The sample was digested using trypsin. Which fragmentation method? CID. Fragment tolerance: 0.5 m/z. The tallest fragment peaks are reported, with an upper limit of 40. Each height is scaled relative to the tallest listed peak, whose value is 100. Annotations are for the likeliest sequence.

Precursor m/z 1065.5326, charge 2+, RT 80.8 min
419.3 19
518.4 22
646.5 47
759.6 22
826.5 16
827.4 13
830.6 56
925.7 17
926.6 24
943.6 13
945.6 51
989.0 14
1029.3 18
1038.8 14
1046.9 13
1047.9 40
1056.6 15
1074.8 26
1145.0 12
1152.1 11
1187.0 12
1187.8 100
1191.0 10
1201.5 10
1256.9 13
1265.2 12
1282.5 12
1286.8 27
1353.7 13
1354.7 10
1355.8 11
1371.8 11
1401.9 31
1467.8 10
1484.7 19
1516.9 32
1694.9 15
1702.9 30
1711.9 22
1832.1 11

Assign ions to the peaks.
419.3 y3
518.4 y4
646.5 y5
759.6 y6
826.5 b7-18
830.6 y7
925.7 b8-18
926.6 b8-17
943.6 b8
945.6 y8
1074.8 y9
1187.8 y10
1286.8 y11
1353.7 b12-18
1371.8 b12
1401.9 y12
1467.8 b13-17
1484.7 b13
1516.9 y13
1694.9 b15-17
1702.9 y14
1711.9 b15
1832.1 y15

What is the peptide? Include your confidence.
QVAEWDDVLEDAIQVMLR
Assignment confidence: 99%

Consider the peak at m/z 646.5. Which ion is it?
The peak at m/z 646.5 is the ion y5, which here means the last 5 residues (QVMLR), charge 1+.